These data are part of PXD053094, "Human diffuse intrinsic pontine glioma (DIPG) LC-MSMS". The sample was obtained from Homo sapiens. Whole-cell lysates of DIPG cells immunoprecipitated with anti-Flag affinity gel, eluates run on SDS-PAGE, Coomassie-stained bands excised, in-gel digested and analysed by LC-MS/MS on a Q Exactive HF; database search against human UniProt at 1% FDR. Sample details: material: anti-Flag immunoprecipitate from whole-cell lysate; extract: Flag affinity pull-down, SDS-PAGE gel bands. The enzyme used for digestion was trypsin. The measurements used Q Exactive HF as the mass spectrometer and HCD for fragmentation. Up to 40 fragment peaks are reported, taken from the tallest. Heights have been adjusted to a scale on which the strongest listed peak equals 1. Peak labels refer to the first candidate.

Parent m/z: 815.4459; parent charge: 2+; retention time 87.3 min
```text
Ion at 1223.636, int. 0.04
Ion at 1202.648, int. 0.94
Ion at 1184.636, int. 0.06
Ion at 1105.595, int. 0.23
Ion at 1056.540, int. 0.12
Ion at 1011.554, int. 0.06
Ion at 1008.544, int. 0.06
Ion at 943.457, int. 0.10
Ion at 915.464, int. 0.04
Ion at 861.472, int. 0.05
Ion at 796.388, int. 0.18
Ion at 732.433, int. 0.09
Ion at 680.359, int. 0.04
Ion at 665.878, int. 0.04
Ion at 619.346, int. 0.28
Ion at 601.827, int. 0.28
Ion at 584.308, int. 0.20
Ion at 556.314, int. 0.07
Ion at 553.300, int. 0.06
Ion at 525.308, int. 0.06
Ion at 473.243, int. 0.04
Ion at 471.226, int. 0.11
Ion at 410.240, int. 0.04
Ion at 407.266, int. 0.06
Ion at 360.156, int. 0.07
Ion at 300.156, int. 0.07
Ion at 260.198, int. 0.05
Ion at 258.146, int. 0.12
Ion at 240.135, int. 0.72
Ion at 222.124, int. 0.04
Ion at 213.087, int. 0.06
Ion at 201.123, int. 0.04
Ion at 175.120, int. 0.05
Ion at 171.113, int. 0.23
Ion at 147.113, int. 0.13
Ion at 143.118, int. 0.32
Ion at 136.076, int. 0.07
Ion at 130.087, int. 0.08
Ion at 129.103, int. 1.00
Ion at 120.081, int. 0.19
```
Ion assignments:
147.113	y1
260.198	y2
407.266	y3
619.346	y5
732.433	y6
861.472	y7
1008.544	y8
1105.595	y9
553.300	y9++
1202.648	y10
601.827	y10++
665.878	y11++
171.113	b2
300.156	b3
525.308	b5
1011.554	b9
1223.636	b11
129.103	y1-H2O
130.087	y1-NH3
1184.636	y10-H2O
410.240	b4-H2O
143.118	a2
213.087	PD internal
240.135	EK-H2O internal
258.146	EK internal
360.156	PDF internal
471.226	PPFE internal
473.243	LPDF internal
584.308	PPFEL internal
120.081	imm F
Candidate sequences:
1) GIEKPPFELPDFIK (confident, 99%)
Modified residues: none | Formula: C79H120N16O21 | Calculated mass: 1628.8814 Da | Mass error: -2.5 ppm | Matched intensity: 88% | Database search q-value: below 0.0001 | Source protein: Splicing factor 3B subunit 2 (SF3B2, Q13435) | Organism: Homo sapiens | Precursor neutral mass: 1628.877 Da | Order not fixed by the main ion series: G1-I2, P10-D11